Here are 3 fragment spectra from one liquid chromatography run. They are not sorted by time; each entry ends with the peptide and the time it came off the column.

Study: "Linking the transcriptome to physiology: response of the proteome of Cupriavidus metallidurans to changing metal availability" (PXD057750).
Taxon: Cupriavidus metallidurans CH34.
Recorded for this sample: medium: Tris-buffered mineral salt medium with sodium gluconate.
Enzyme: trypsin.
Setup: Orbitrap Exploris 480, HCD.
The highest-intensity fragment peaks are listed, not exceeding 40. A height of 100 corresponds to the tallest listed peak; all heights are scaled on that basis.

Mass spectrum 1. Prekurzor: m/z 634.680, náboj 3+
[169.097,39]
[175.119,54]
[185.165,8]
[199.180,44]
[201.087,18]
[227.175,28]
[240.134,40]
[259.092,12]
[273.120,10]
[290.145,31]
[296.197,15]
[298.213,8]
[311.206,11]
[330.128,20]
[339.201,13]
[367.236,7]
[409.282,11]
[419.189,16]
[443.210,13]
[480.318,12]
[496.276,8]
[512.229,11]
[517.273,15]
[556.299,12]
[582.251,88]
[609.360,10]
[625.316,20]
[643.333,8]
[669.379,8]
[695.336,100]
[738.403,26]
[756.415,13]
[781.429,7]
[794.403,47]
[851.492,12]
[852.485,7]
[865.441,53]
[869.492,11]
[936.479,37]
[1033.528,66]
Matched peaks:
y1 +R 175.119
y2 +D 290.145
y3 +E 419.189
y4 +Y 582.251
y5 +L 695.336
y6 +V 794.403
y7 +A 865.441
y8 +A 936.479
y9 +P 1033.528
y9++ 517.273
b2 +LL 227.175
b3 +A 298.213
b5 +EE 556.299
b6 +L 669.379
b7 +S 756.415
b8 +L 869.492
y2-NH3 273.120
b8-H2O 851.492
a2 199.180
internal PA 169.097
internal AE 201.087
internal PAA 240.134
internal EE 259.092
internal AEE 330.128
internal PAAV 339.201
Ranking:
1. LLAEELSLPAAVLYEDR: 0.99
Eluted at 138.9 min

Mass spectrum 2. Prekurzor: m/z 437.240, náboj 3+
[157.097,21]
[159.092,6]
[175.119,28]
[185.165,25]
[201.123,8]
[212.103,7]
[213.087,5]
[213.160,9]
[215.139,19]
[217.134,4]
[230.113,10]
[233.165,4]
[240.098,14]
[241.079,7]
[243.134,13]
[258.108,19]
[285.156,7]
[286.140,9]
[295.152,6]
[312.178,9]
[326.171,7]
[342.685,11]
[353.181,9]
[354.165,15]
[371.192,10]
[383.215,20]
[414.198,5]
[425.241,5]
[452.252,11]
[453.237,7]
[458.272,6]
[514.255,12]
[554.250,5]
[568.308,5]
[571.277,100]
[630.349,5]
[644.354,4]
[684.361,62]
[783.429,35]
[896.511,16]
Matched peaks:
y1 +R 175.119
y2 +H 312.178
y3 +A 383.215
y4 +M 514.255
y5 +G 571.277
y5++ 286.140
y6 +I 684.361
y6++ 342.685
y7 +V 783.429
y8 +I 896.511
b2 +GV 157.097
b3 +Q 285.156
b4 +E 414.198
y2-NH3 295.152
y5-NH3 554.250
internal IV-CO 185.165
internal IV 213.160
internal EI-CO 215.139
internal QE-CO 230.113
internal QE-H2O 240.098
internal EI 243.134
internal QE 258.108
internal QEI-H2O 353.181
internal QEI 371.192
Ranking:
1. GVQEIVIGMAHR: 0.99
Eluted at 74.3 min

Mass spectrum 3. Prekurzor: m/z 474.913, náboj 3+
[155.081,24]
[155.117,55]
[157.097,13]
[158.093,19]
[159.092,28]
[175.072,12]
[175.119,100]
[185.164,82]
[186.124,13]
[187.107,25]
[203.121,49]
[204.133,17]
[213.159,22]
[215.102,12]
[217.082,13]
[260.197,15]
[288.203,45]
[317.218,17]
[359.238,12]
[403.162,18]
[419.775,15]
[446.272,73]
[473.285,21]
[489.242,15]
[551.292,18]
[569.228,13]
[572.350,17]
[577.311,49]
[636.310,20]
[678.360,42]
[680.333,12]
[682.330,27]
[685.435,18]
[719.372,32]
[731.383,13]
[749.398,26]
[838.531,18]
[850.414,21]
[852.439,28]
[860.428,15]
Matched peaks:
y1 +R 175.119
y2 +L 288.203
y3 +A 359.238
y4 +S 446.272
y5 +M 577.311
y6 +T 678.360
y7 +A 749.398
b2 +LV 213.159
y1-NH3 158.093
y7-H2O 731.383
y8-H2O 860.428
a2 185.164
internal SS 175.072
internal VS 187.107
Ranking:
1. LVSSGTEATMSALR: 0.99
Eluted at 57.8 min